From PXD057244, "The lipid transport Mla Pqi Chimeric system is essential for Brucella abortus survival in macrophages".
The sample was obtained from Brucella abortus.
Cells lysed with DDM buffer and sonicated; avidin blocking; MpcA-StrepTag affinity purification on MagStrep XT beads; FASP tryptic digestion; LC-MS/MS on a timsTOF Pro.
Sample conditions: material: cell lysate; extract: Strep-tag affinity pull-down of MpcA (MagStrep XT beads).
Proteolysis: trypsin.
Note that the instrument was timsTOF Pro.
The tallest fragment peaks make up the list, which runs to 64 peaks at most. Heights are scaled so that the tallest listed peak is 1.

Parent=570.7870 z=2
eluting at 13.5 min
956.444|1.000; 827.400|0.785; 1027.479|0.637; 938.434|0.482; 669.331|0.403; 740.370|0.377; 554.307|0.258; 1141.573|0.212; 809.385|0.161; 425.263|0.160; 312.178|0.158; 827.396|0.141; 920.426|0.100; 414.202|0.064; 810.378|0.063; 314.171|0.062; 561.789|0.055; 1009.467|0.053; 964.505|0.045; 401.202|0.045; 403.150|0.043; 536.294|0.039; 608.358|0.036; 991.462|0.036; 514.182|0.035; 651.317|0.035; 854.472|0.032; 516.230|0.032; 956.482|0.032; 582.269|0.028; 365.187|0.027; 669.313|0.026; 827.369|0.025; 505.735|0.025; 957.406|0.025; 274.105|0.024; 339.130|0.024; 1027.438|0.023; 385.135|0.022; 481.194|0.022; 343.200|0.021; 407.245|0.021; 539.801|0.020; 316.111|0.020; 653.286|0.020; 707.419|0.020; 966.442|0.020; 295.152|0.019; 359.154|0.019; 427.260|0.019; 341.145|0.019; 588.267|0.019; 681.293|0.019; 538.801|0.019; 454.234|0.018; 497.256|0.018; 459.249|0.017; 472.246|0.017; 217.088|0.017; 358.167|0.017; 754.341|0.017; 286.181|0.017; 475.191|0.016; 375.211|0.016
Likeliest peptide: LAESADELHR
Match confidence: firm
Other candidates: none
Elemental formula: C47H77N15O18
Theoretical neutral mass: 1139.5571 Da
Share of listed intensity explained: 78%
Bonds covered: 9 of 9
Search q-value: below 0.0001
Protein: Cysteine--tRNA ligase (cysS, Q57E65)
Location: 361-370
Organism: Brucella abortus
Neutral mass: 1139.559 Da
Order not fixed by the main ion series: none
Ions assigned: 312.178 y2 +HR; 425.263 y3 +L; 554.307 y4 +E; 669.331 y5 +D; 740.370 y6 +A; 827.400 y7 +S; 414.202 y7^2; 956.444 y8 +E; 1027.479 y9 +A; 314.171 b3 +LAE; 401.202 b4 +S; 472.246 b5 +A; 966.442 b9; 295.152 y2-NH3; 536.294 y4-H2O; 651.317 y5-H2O; 809.385 y7-H2O; 810.378 y7-NH3; 938.434 y8-H2O; 1009.467 y9-H2O; 505.735 y9-NH3^2; 454.234 b5-H2O; 274.105 internal-SAD; 359.154 internal-AESA